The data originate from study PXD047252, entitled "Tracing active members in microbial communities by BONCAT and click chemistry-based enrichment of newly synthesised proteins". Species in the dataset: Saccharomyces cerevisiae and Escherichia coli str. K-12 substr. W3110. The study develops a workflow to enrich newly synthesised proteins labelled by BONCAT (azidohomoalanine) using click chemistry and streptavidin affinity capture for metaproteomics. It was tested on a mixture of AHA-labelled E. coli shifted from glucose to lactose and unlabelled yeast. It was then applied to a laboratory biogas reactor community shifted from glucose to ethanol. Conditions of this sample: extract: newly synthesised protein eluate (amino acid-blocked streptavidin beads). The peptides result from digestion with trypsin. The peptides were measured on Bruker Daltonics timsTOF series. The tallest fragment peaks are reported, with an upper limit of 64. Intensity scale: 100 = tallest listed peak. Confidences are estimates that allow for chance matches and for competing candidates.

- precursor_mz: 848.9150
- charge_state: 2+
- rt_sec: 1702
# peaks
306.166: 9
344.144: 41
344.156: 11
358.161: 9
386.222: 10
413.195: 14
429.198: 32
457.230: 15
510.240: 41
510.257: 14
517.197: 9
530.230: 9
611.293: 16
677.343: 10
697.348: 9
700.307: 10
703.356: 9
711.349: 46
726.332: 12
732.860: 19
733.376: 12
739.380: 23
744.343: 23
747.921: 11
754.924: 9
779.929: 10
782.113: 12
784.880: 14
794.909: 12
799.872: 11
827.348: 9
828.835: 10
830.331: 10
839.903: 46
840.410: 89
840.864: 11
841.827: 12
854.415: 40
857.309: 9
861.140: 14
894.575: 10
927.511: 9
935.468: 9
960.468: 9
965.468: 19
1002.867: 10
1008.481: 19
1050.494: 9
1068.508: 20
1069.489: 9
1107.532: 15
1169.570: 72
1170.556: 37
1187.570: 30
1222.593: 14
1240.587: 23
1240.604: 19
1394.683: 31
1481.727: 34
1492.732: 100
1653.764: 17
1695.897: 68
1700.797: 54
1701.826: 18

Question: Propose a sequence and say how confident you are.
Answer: VDEIATDVDKTPHAW
P(correct): 99%
Other possibilities: none

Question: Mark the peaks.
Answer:
344.144 → b3+
358.161 → int(DEI)
413.195 → y3+
429.198 → int(DEIA)
457.230 → b4+
510.240 → y4+
510.257 → b5-H2O+
611.293 → y5+
677.343 → y12++
711.349 → b13++
726.332 → b7-H2O+
732.860 → y13-H2O++
739.380 → y6+
744.343 → b7+
839.903 → prec-H2O++
840.410 → prec-NH3++
854.415 → y7+
935.468 → y8-H2O+
1050.494 → y9-H2O+
1068.508 → y9+
1069.489 → b10-NH3+
1169.570 → y10+
1170.556 → b11-NH3+
1187.570 → b11+
1222.593 → y11-H2O+
1240.604 → y11+
1492.732 → b14+

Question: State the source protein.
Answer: Aspartate carbamoyltransferase catalytic subunit (pyrB, P0A788, Escherichia coli), residues 271 to 285.

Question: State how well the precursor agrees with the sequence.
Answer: The computed m/z is 848.9125; the error is therefore +3.0 ppm.

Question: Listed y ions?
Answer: y3, y4, y5, y6, y7, y9, y10, y11 and y12.